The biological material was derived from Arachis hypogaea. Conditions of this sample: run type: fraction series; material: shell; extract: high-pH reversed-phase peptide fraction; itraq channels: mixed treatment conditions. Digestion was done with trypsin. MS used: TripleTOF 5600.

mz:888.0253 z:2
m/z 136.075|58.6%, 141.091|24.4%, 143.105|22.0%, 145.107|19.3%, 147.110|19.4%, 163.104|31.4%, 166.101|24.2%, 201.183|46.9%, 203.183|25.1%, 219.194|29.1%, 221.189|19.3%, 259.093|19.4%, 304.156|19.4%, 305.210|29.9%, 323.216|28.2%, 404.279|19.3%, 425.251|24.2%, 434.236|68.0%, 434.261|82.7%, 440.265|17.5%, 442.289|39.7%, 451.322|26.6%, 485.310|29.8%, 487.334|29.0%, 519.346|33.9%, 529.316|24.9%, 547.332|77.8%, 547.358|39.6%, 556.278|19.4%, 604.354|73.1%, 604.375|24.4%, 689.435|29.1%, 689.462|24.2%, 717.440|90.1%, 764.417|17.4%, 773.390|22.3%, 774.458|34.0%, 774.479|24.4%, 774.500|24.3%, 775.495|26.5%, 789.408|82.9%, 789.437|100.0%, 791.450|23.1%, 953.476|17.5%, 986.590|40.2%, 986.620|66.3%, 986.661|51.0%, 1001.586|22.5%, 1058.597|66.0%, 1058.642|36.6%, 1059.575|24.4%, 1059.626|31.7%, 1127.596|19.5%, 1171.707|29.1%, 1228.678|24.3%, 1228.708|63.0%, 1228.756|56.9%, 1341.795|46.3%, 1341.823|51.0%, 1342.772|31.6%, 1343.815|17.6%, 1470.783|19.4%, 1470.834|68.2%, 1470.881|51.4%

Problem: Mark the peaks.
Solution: 529.32 (y5); 789.44 (y7 +PY); 1001.59 (y9 +IV); 1058.60 (y10 +G); 1228.71 (y12 +GI); 1341.80 (y13 +L); 434.26 (b1 +[iTRAQ8plex]-E); 547.33 (b2 +L); 604.35 (b3 +G); 717.44 (b4 +I); 774.46 (b5 +G); 986.62 (b7 +IV); 425.25 (y4-NH3); 519.35 (a2); 136.08 (imm. Y)

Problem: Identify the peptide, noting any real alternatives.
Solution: [iTRAQ8plex]-ELGIGIVPYSPLGR - 0.99

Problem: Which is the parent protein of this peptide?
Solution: NADP-dependent oxidoreductase domain-containing protein (Ahy_A06g027506, A0A445CNX1), residues 205 to 218 (shared; other genes: 7).

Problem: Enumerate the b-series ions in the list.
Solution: b1, b2, b3, b4, b5 and b7.